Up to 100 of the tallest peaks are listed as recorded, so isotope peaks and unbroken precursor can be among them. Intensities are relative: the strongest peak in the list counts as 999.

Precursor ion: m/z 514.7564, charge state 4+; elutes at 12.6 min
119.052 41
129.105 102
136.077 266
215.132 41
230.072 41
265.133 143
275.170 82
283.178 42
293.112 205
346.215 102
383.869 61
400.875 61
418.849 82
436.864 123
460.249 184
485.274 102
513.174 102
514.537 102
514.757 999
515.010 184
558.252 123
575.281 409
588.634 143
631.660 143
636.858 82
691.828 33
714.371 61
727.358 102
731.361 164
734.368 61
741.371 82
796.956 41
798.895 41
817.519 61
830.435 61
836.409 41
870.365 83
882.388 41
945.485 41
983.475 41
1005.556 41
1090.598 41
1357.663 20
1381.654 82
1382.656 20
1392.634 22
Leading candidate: YENGKYDIKDVGVDNAGAK
Est. probability: 0.99
Calculated mass: 2054.9909 Da | Intensity explained: 64% | Bond coverage: 10 of 18 | Protein match: Maltose/maltodextrin-binding periplasmic protein (malE, P0AEX9) | Position in protein: 197-215 | Measured neutral mass: 2054.996 Da
Assignments:
Y immonium	136.077
y3	275.170
b2	293.112
y4	346.215
y5	460.249
parent⁴⁺	514.757
parent⁴⁺+i	515.010
y6-NH3	558.252
y6	575.281
y17³⁺	588.634
y18³⁺	631.660
b12²⁺	691.828
y8	731.361
b13²⁺	741.371
b14²⁺	798.895
y9	830.435
b7	870.365

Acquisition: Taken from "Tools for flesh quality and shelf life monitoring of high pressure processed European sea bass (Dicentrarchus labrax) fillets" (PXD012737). This sample is of Dicentrarchus labrax origin. Sample details: run type: pooled QC. enzyme=trypsin. These spectra were measured on TripleTOF 5600.